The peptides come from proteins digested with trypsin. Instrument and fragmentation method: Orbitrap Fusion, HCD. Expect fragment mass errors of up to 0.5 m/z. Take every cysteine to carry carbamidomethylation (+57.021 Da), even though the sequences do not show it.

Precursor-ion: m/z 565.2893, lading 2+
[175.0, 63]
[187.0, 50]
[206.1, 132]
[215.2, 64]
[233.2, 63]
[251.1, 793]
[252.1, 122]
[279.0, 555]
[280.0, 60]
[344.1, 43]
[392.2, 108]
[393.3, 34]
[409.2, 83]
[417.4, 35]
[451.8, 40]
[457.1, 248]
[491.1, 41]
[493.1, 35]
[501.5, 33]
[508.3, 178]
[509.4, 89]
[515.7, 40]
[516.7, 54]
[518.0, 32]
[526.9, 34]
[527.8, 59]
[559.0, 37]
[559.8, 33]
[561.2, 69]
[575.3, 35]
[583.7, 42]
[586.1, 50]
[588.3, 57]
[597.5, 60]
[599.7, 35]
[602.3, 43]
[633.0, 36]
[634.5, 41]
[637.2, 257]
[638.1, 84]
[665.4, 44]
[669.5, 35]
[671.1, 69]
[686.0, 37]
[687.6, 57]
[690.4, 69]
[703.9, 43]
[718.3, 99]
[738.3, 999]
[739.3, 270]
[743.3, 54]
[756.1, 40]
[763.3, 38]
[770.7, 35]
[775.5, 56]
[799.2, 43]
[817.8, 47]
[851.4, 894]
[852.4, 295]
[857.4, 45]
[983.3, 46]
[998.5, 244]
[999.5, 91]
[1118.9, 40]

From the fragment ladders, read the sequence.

The 2+ precursor at m/z 565.2893 corresponds to a neutral mass of 1128.564 Da.

The y series is read from the C-terminus and starts from water plus a proton (19.018):
y1 175.0: +156.0 = R
y3 409.2: +234.2 = tentatively A + Y, or F + S, or H + P, or M(+15.99) + S, order unknown
y4 508.3: +99.1 = V
y5 637.2: +128.9 = E
y6 738.3: +101.1 = T
y7 851.4: +113.1 = L/I
y8 998.5: +147.1 = F
Step from the final y ion to the whole peptide (MH+): 131.1 = M

b series (read from the N-terminus; start 1.007, a proton):
b2 279.0: +278.0 = tentatively D + Y, or F + M, or M + M(+15.99), order unknown
b3 392.2: +113.2 = L/I

What the steps support is MFLTEV<gap 234.2>R; they leave the rest open. Each L may be isoleucine.

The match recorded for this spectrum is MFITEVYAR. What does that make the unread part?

YA accounts for the 234.2 gap (calc. 234.100).
Whole peptide: calculated 1128.564 Da, measured 1128.564.

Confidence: secure, 99%
Identified fragments: 175.0 y(1) | 251.1 a(2) | 279.0 b(2) | 392.2 b(3) | 393.3 b(3) iso1 | 409.2 y(3) | 508.3 y(4) | 637.2 y(5) | 638.1 y(5) iso1 | 738.3 y(6) | 739.3 y(6) iso1 | 851.4 y(7) | 852.4 y(7) iso1 | 998.5 y(8) | 999.5 y(8) iso1